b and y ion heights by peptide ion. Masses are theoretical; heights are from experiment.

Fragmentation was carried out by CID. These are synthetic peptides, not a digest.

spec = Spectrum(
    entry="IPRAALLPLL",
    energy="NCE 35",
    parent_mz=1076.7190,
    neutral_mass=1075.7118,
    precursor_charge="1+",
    mz_array=np.array([342.239, 367.245, 438.282, 455.323, 509.319, 568.407, 622.404, 639.444, 710.481, 735.488, 832.540, 866.582, 945.624, 963.635]),
    intensity_array=np.array([2.5, 4.9, 2.5, 1.9, 4.7, 0.1, 16.9, 0.4, 0.1, 32.7, 3.4, 60.0, 22.6, 100.0]),
    annotation=["y3", "b3", "b4", "y4", "b5", "y5", "b6", "y6", "y7", "b7", "b8", "y8", "b9", "y9"]
)

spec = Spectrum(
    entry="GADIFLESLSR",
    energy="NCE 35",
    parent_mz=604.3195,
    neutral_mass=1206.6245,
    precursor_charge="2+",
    mz_array=np.array([175.119, 244.093, 262.151, 296.158, 352.701, 357.177, 375.235, 426.235, 462.267, 482.777, 504.245, 540.290, 575.809, 591.310, 617.329, 704.394, 746.372, 833.404, 851.462, 946.488, 964.546, 1033.520, 1079.573]),
    intensity_array=np.array([2.6, 13.6, 33.0, 0.1, 0.1, 24.0, 18.2, 1.6, 51.4, 1.8, 35.5, 6.7, 2.4, 55.6, 26.5, 66.8, 36.5, 18.1, 100.0, 30.0, 7.3, 15.0, 3.9]),
    annotation=["y1", "b3", "y2", "y5^2", "y6^2", "b4", "y3", "y7^2", "y4", "y8^2", "b5", "y9^2", "y10^2", "y5", "b6", "y6", "b7", "b8", "y7", "b9", "y8", "b10", "y9"]
)

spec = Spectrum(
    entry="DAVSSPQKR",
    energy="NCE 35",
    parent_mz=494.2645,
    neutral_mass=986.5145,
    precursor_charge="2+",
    mz_array=np.array([175.119, 187.071, 264.666, 286.140, 303.214, 308.182, 351.698, 373.172, 401.233, 407.209, 436.751, 460.204, 528.325, 557.257, 615.357, 685.315, 702.389, 801.458, 813.410]),
    intensity_array=np.array([12.8, 18.4, 2.3, 8.6, 6.8, 9.2, 22.7, 8.2, 100.0, 7.0, 61.0, 2.2, 27.1, 12.9, 65.8, 7.8, 87.4, 3.5, 5.2]),
    annotation=["y1", "b2", "y4^2", "b3", "y2", "y5^2", "y6^2", "b4", "y7^2", "b8^2", "y8^2", "b5", "y4", "b6", "y5", "b7", "y6", "y7", "b8"]
)

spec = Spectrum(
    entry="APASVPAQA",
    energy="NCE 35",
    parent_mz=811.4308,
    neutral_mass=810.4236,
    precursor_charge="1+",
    mz_array=np.array([240.134, 289.151, 327.166, 386.203, 426.235, 485.272, 523.287, 572.304, 594.325, 643.341, 722.383, 740.394]),
    intensity_array=np.array([0.8, 1.3, 0.9, 100.0, 15.1, 4.4, 0.8, 2.5, 4.9, 1.0, 17.2, 2.6]),
    annotation=["b3", "y3", "b4", "y4", "b5", "y5", "b6", "y6", "b7", "y7", "b8", "y8"]
)

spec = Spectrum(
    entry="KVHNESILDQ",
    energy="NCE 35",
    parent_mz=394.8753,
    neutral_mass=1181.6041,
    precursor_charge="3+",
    mz_array=np.array([114.589, 147.076, 183.118, 228.171, 240.140, 262.103, 348.177, 365.230, 375.187, 404.719, 461.261, 478.228, 479.272, 488.271, 518.775, 527.762, 608.315, 695.347, 704.346, 808.431, 818.389, 921.515]),
    intensity_array=np.array([0.1, 7.0, 0.1, 0.3, 0.1, 7.2, 0.5, 0.7, 0.6, 22.2, 66.0, 0.1, 0.2, 0.1, 100.0, 14.0, 0.3, 0.3, 0.1, 1.0, 0.1, 0.1]),
    annotation=["b2^2", "y1", "b3^2", "b2", "b4^2", "y2", "b6^2", "b3", "y3", "b7^2", "b8^2", "y8^2", "b4", "y4", "b9^2", "y9^2", "b5", "b6", "y6", "b7", "y7", "b8"]
)

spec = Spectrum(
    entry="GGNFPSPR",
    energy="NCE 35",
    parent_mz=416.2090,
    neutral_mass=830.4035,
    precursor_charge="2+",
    mz_array=np.array([175.119, 229.093, 272.172, 302.166, 359.188, 359.204, 376.162, 456.257, 473.214, 560.246, 603.325, 657.299, 717.368]),
    intensity_array=np.array([0.5, 5.0, 3.1, 0.3, 12.1, 12.1, 58.3, 100.0, 2.4, 1.6, 6.5, 0.2, 1.9]),
    annotation=["y1", "b3", "y2", "y5^2", "y6^2", "y3", "b4", "y4", "b5", "b6", "y5", "b7", "y6"]
)

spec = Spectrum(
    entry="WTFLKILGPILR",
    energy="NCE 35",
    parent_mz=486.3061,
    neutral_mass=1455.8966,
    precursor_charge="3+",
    mz_array=np.array([175.119, 201.147, 249.674, 278.184, 288.134, 288.203, 334.726, 338.694, 391.268, 395.237, 401.287, 435.203, 451.779, 455.316, 480.289, 498.340, 511.858, 548.287, 555.361, 585.392, 635.916, 668.445, 676.382, 781.529, 789.466, 902.550, 909.624, 959.571, 1022.708]),
    intensity_array=np.array([1.3, 0.3, 13.0, 8.7, 12.2, 12.2, 3.1, 0.4, 2.7, 1.7, 4.1, 1.7, 4.3, 4.3, 1.2, 16.6, 7.5, 1.8, 35.8, 100.0, 13.7, 5.8, 1.4, 1.8, 2.8, 1.7, 0.1, 2.0, 0.1]),
    annotation=["y1", "y3^2", "y4^2", "y5^2", "b2", "y2", "y6^2", "b5^2", "y7^2", "b6^2", "y3", "b3", "b7^2", "y8^2", "b8^2", "y4", "y9^2", "b4", "y5", "y10^2", "y11^2", "y6", "b5", "y7", "b6", "b7", "y8", "b8", "y9"]
)

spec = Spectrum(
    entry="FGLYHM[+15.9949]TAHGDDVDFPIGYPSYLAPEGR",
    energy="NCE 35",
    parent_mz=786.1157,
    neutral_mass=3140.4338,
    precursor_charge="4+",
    mz_array=np.array([229.622, 232.140, 265.140, 309.655, 318.181, 361.183, 383.173, 403.214, 416.182, 458.236, 469.215, 481.245, 487.547, 495.256, 529.273, 537.745, 566.256, 574.912, 576.788, 605.299, 607.263, 618.303, 623.769, 642.357, 644.958, 661.841, 681.283, 710.367, 718.319, 735.680, 750.670, 759.359, 765.339, 805.420, 834.035, 841.415, 861.865, 866.387, 890.949, 892.452, 910.391, 927.760, 937.424, 942.094, 966.933, 979.789, 989.505, 989.781, 995.444, 1005.976, 1034.487, 1074.483, 1076.975, 1125.502, 1131.504, 1152.568, 1169.018, 1189.058, 1209.590, 1246.531, 1250.549, 1262.576, 1307.091, 1322.674, 1342.610, 1361.558, 1566.795, 1575.653]),
    intensity_array=np.array([0.9, 2.1, 0.1, 0.1, 0.1, 1.0, 0.1, 2.3, 0.7, 50.2, 9.4, 0.3, 1.5, 45.7, 36.5, 1.0, 1.6, 2.5, 6.7, 7.7, 8.5, 1.1, 0.6, 24.3, 2.9, 1.1, 3.0, 4.5, 27.3, 1.7, 5.6, 4.1, 4.4, 8.1, 7.2, 3.3, 38.8, 8.4, 1.3, 6.4, 0.5, 2.9, 2.6, 1.8, 33.8, 0.8, 46.5, 46.5, 59.8, 0.6, 0.4, 0.4, 100.0, 0.4, 0.5, 1.6, 4.1, 0.2, 3.7, 0.5, 11.1, 2.4, 0.7, 0.1, 3.2, 0.4, 0.1, 0.3]),
    annotation=["y4^2", "y2", "y5^2", "b5^2", "b3", "y3", "b6^2", "y7^2", "b11^3", "y4", "b8^2", "b4", "b13^3", "y9^2", "y5", "b9^2", "b10^2", "b15^3", "y10^2", "y11^2", "b16^3", "b5", "b11^2", "y6", "b17^3", "y12^2", "b12^2", "y13^2", "b19^3", "y20^3", "b20^3", "y21^3", "b6", "y7", "b22^3", "y15^2", "b15^2", "b7", "y16^2", "y8", "b16^2", "b25^3", "b8", "y25^3", "b17^2", "y26^3", "y9", "b27^3", "b18^2", "y18^2", "y19^2", "b9", "b19^2", "b20^2", "b10", "y10", "b21^2", "y22^2", "y11", "b11", "b22^2", "y23^2", "b23^2", "y12", "b24^2", "b12", "y14", "b14"]
)

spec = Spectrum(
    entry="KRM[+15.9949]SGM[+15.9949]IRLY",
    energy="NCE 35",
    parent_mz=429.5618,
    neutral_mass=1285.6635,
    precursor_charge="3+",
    mz_array=np.array([143.105, 182.081, 216.623, 226.137, 260.139, 282.679, 285.203, 288.650, 295.165, 356.197, 362.167, 384.707, 451.266, 496.760, 501.741, 519.271, 553.302, 564.350, 576.292, 579.792, 711.386, 723.328, 768.407, 855.439, 1002.475]),
    intensity_array=np.array([0.6, 38.6, 3.3, 1.5, 1.9, 7.0, 1.9, 9.8, 14.7, 19.3, 8.1, 6.6, 46.3, 14.2, 4.8, 2.8, 33.2, 100.0, 4.8, 78.6, 19.0, 0.2, 6.1, 2.6, 0.1]),
    annotation=["b2^2", "y1", "b3^2", "y3^2", "b4^2", "y4^2", "b2", "b5^2", "y2", "y5^2", "b6^2", "y6^2", "y3", "b8^2", "y8^2", "b4", "b9^2", "y4", "b5", "y9^2", "y5", "b6", "y6", "y7", "y8"]
)

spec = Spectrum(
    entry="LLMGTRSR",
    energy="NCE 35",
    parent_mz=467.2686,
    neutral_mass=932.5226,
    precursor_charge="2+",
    mz_array=np.array([175.119, 227.175, 260.154, 262.151, 288.664, 336.697, 354.185, 358.216, 380.213, 410.727, 415.237, 418.252, 516.285, 519.300, 576.321, 672.386, 707.362, 759.418, 820.446]),
    intensity_array=np.array([28.9, 55.0, 3.2, 20.9, 16.9, 3.7, 100.0, 6.5, 4.9, 69.0, 3.4, 11.2, 11.9, 7.5, 50.2, 27.0, 70.4, 32.8, 5.5]),
    annotation=["y1", "b2", "y4^2", "y2", "y5^2", "b6^2", "y6^2", "b3", "b7^2", "y7^2", "b4", "y3", "b5", "y4", "y5", "b6", "y6", "b7", "y7"]
)

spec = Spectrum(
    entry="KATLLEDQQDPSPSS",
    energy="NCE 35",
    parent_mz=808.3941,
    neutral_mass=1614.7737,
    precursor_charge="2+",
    mz_array=np.array([290.135, 301.187, 377.167, 386.216, 414.271, 450.245, 474.219, 514.275, 527.355, 571.788, 589.246, 620.314, 656.398, 663.830, 712.357, 717.305, 755.873, 771.425, 845.364, 899.483, 960.391, 1027.542, 1089.433, 1142.569, 1202.517, 1239.622, 1315.601, 1326.654, 1416.649, 1487.686]),
    intensity_array=np.array([37.9, 1.7, 4.9, 0.6, 5.4, 0.3, 46.9, 0.4, 15.1, 1.5, 19.8, 2.1, 20.6, 3.9, 7.2, 5.3, 25.8, 20.5, 9.9, 9.2, 16.4, 28.4, 17.9, 100.0, 10.5, 3.7, 4.5, 67.4, 3.9, 0.2]),
    annotation=["y3", "b3", "y4", "b7^2", "b4", "b8^2", "y5", "b9^2", "b5", "b10^2", "y6", "b11^2", "b6", "b12^2", "b13^2", "y7", "b14^2", "b7", "y8", "b8", "y9", "b9", "y10", "b10", "y11", "b11", "y12", "b12", "y13", "y14"]
)

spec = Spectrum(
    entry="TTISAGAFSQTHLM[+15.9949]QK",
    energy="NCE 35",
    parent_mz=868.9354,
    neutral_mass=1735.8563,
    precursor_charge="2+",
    mz_array=np.array([275.171, 316.187, 403.219, 422.207, 474.256, 531.277, 535.291, 568.282, 602.314, 603.800, 632.311, 658.336, 667.830, 672.350, 711.346, 749.383, 767.888, 773.397, 795.883, 818.412, 901.456, 964.473, 988.488, 1065.521, 1135.556, 1202.580, 1206.594, 1263.615, 1315.664, 1334.652, 1421.684, 1462.699, 1534.768, 1590.758]),
    intensity_array=np.array([5.0, 2.0, 4.5, 27.9, 4.6, 4.5, 28.3, 5.0, 7.0, 4.7, 26.6, 19.8, 26.8, 33.3, 90.7, 10.8, 38.3, 46.9, 19.1, 11.2, 25.7, 5.5, 89.3, 6.4, 100.0, 24.3, 31.5, 91.4, 49.8, 25.2, 28.1, 21.1, 3.4, 13.6]),
    annotation=["y2", "b3", "b4", "y3", "b5", "b6", "y4", "y9^2", "b7", "y10^2", "y11^2", "b13^2", "y12^2", "y5", "y13^2", "b8", "y14^2", "y6", "b15^2", "y15^2", "y7", "b10", "y8", "b11", "y9", "b12", "y10", "y11", "b13", "y12", "y13", "b14", "y14", "b15"]
)

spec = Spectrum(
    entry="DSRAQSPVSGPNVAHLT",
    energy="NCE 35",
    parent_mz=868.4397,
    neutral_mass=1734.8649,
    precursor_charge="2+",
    mz_array=np.array([359.167, 370.208, 421.212, 430.204, 441.246, 448.235, 493.239, 497.769, 540.314, 541.765, 546.296, 558.263, 589.812, 598.786, 645.295, 648.321, 653.841, 654.357, 683.839, 689.360, 742.348, 751.410, 752.369, 767.410, 808.911, 810.926, 841.416, 895.463, 928.448, 985.470, 994.532, 1082.522, 1091.584, 1178.616, 1196.565, 1295.634, 1306.675, 1366.671, 1377.712, 1503.730, 1616.814]),
    intensity_array=np.array([1.3, 5.0, 0.4, 0.8, 3.2, 0.1, 0.1, 0.1, 1.4, 0.6, 0.1, 5.0, 1.0, 1.4, 10.5, 4.9, 0.2, 0.4, 5.0, 2.2, 1.0, 13.2, 60.7, 1.6, 100.0, 60.3, 15.7, 7.7, 9.2, 5.7, 0.5, 0.7, 9.6, 4.8, 3.6, 15.9, 0.4, 36.8, 1.6, 0.6, 0.1]),
    annotation=["b3", "y3", "b8^2", "b4", "y4", "y9^2", "b10^2", "y10^2", "y5", "b11^2", "y11^2", "b5", "y12^2", "b12^2", "b6", "b13^2", "y13^2", "y6", "b14^2", "y14^2", "b7", "y7", "b15^2", "y15^2", "b16^2", "y16^2", "b8", "y9", "b9", "b10", "y10", "b11", "y11", "y12", "b12", "b13", "y13", "b14", "y14", "b15", "b16"]
)